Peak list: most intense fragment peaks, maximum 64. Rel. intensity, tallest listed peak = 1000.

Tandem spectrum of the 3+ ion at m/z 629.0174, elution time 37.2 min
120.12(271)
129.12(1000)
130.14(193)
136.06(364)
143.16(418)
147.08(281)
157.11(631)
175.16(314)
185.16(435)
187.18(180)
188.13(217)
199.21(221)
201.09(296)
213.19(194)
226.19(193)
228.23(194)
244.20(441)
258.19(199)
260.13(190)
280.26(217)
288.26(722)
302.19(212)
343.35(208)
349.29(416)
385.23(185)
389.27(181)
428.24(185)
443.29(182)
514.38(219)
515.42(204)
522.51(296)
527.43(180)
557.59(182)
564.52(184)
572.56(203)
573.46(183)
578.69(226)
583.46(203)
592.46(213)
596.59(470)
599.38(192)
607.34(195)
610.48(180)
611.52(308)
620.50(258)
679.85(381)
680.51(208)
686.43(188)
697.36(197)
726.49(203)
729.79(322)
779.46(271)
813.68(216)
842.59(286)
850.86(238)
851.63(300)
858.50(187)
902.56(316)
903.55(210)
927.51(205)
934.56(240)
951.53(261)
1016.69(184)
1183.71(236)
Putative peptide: ALNEVTINKGNLQTEIK, probability 99%
Elemental formula: C81H141N23O28; Precursor mass error: -0.7 ppm; Share of listed intensity explained: 28%; Cleavages seen: 7 of 16; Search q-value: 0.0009; Neutral mass: 1884.030 Da; Residues whose order the peaks leave open: A1-L2, N3-E4, T6-K9, G10-T14
Ion assignments:
  129.12 y1-H2O
  157.11 a2
  185.16 b2
  679.85 y12^2
  729.79 y13^2
  902.56 y8
  147.08 y1
  850.86 y15^2
  813.68 b15^2
  903.55 y8 iso1
  260.13 y2
  428.24 b4 or b8^2
  389.27 y3
  527.43 b5

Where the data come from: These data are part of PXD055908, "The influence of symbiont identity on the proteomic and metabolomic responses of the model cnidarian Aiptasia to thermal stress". Sampled organism(s): Exaiptasia diaphana. Sample details: material: host tissue fraction (symbionts removed). The protease used was trypsin. Data were collected with HCD fragmentation on Orbitrap Fusion Lumos. Fragment tolerance: 0.5 m/z.